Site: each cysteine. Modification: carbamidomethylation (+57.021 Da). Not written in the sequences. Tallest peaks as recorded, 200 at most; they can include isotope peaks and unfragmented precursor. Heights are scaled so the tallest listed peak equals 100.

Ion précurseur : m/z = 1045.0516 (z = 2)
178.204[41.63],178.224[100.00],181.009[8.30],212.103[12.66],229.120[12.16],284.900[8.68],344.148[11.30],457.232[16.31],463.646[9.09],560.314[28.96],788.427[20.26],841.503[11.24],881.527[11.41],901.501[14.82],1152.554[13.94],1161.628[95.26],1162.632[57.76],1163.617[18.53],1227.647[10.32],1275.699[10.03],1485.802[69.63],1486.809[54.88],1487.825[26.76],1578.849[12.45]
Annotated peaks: 560.314 -> y(4) | 788.427 -> y(6) | 901.501 -> y(7) | 1161.628 -> y(9) | 1485.802 -> y(12) | 229.120 -> b(2) | 457.232 -> b(4) | 212.103 -> PN internal | 344.148 -> DLD internal | 1162.632 -> y(9) isotope | 1486.809 -> y(12) isotope
Best hit: LDLDFPNLPYLLDGK[+114.0429]NK
Chance of being right: 85%
Other possibilities: another sequence or form (15%)
Intensity explained: 58% | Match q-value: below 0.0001 | From protein: Glutathione S-transferase Mu 3 (GSTM3, P21266) | Location: 57-73 | Order not shown by the fragments: L1-D2, L3-D4, P6-L8, P9-Y10, L12-D13, G14-K17

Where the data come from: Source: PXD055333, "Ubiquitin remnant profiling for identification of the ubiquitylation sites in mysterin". The analysed material came from Homo sapiens. Experimental condition: strain: HEK293T; material: cells; genotype: mysterin RING finger mutant (H4014N) overexpression; extract: K-ε-GG ubiquitin remnant peptide enrichment. Proteins were cut into peptides with trypsin. Spectra from Orbitrap Fusion Lumos, fragmentation method HCD.